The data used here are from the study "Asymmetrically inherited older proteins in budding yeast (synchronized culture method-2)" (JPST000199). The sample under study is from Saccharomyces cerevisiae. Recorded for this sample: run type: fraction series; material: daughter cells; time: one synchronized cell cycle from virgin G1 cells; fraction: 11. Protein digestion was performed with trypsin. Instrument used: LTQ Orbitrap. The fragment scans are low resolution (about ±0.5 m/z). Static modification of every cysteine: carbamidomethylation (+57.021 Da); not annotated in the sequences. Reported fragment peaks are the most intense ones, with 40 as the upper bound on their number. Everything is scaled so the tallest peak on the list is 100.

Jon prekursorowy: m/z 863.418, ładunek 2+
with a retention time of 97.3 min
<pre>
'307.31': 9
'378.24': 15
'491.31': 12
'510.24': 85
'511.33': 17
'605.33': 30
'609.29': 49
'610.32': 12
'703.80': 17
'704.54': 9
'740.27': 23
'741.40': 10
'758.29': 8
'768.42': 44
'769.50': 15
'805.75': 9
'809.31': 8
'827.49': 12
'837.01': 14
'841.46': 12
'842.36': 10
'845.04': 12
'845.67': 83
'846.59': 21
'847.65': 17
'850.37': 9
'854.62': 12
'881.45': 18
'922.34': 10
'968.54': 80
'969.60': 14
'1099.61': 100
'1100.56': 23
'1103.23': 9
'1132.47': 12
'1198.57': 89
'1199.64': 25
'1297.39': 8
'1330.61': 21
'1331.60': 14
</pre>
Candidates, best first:
* EQGNVVMSLYNLACK	confident
Modified residues: only the fixed ones | Elemental formula: C73H120N20O24S2 | Calculated monoisotopic mass: 1724.8226 Da | From protein: Sorting assembly machinery 37 kDa subunit (SAM37, P50110) | Position in protein: 311-325 | Taxon: Saccharomyces cerevisiae | Order not fixed by the main ion series: E1-V5, C14-K15
Interpreted peaks:
mz,ion
307.31,y2
378.24,y3
491.31,y4
510.24,b5-H2O
605.33,y5
609.29,b6-H2O
758.29,b7
768.42,y6
769.50,y6 isotope
827.49,b8-H2O
854.62,parent-H2O++
881.45,y7
968.54,y8
969.60,y8 isotope
1099.61,y9
1100.56,y9 isotope
1198.57,y10
1199.64,y10 isotope
1330.61,b12-H2O
1331.60,b12-H2O isotope